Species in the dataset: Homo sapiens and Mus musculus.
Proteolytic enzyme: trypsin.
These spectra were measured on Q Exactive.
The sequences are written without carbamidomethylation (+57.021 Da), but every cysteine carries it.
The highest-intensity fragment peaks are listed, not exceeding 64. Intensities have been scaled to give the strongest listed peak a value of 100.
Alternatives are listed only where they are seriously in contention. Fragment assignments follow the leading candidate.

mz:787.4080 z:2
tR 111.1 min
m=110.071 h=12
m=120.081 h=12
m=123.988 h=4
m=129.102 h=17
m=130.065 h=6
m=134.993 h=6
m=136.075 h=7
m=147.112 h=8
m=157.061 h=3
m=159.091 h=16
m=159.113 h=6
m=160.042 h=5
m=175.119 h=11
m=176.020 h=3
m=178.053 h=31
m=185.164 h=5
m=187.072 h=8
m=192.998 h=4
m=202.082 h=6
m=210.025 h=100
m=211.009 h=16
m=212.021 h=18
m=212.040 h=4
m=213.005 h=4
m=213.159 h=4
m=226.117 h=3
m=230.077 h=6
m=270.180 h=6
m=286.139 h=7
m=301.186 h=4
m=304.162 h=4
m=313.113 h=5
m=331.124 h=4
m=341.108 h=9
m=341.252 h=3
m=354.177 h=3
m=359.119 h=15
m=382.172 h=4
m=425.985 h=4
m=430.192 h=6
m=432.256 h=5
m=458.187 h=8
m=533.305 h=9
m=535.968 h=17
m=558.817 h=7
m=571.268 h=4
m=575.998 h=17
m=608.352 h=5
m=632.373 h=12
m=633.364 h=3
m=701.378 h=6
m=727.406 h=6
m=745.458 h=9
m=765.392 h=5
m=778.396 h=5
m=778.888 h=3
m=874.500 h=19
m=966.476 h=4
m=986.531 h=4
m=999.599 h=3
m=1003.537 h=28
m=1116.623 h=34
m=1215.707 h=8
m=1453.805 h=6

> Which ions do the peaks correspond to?
y1 at 175.12, a3 at 202.08, b3 at 230.08, int GEV at 286.14, y2 at 304.16, a4 at 331.12, b4-H2O at 341.11, b4 at 359.12, a5 at 430.19, y3 at 432.26, b5 at 458.19, y4 at 533.31, y9²⁺ at 558.82, b6 at 571.27, y10²⁺ at 608.35, y5 at 632.37, y12²⁺ at 701.38, y6 at 745.46, precursor-H2O²⁺ at 778.40, precursor-NH3²⁺ at 778.89, y7 at 874.50, y8 at 1003.54, y9 at 1116.62

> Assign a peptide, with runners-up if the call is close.
GDGEVLEEIVTKER (prob. 0.99)

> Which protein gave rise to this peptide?
ADP-ribosylation factor-like protein 6-interacting protein 4 (ARL6IP4, Q66PJ3, Homo sapiens), residues 200 to 213 (other genes whose proteins hold it: 1).

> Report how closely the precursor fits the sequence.
Calc. m/z 787.4070, error +1.2 ppm.

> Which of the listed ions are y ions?
y1, y2, y3, y4, y5, y6, y7, y8, y9, y10 and y12.